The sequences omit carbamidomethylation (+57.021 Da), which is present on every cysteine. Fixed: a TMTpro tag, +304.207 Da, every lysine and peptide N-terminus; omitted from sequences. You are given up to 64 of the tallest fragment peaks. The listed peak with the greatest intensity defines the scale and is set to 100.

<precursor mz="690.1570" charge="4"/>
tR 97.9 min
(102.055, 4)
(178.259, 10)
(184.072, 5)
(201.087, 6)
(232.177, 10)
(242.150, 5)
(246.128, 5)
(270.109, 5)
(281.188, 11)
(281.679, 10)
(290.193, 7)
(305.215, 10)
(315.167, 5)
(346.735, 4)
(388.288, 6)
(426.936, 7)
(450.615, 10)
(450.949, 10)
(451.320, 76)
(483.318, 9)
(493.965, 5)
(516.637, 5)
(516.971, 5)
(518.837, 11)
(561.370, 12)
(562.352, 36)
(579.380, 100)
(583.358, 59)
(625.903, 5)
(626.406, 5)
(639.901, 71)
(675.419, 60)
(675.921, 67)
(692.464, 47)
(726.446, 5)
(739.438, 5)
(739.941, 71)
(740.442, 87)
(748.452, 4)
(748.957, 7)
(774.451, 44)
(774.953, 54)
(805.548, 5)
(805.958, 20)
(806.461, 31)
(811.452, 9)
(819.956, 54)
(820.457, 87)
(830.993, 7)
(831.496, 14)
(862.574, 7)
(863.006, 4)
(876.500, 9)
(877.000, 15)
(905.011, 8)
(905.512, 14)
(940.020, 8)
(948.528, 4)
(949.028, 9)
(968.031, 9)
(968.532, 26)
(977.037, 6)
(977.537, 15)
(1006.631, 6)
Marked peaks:
451.320: y1 +K
579.380: y2 +Q
290.193: y2++
692.464: y3 +I
346.735: y3++
805.548: y4 +L
862.574: y5 +G
1006.631: y7 +GS
483.318: b3++ +KEV
518.837: b4++ +A
583.358: b5++ +E
639.901: b6++ +L
675.419: b7++ +A
739.941: b8++ +E
819.956: b9++ +C
876.500: b10++ +I
905.011: b11++ +G
948.528: b12++ +S
977.037: b13++ +G
561.370: y2-H2O
562.352: y2-NH3
281.679: y2-NH3++
940.020: b12-NH3++
968.031: b13-H2O++
201.087: internal AE
242.150: internal IQ
315.167: internal IGSG
102.055: imm. E
305.215: tag ion
675.921: b7++ 13C
740.442: b8++ 13C
820.457: b9++ 13C
877.000: b10++ 13C
905.512: b11++ 13C
949.028: b12++ 13C
Peptide: KEVAELAECIGSGLIQK
Confidence: 99%
Also possible: none
Formula: C103[13C]21H212N24[15N]6O36S; Theoretical neutral mass: 2756.5928 Da; Precursor mass error: +2.2 ppm; Share of listed intensity explained: 74%; Cleavages seen: 14 of 16; Protein: Long-chain-fatty-acid--CoA ligase 1 (Acsl1, P41216); Organism: Mus musculus; Observed mass: 2756.599 Da; Peptide ends: one end was not made by the enzyme; Residues whose order the peaks leave open: K1-V3

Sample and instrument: Species sampled: Mus musculus. Sample conditions: material: heart. Proteins were digested with trypsin. The mass spectrometer used was Orbitrap Fusion Lumos, with HCD as the fragmentation method.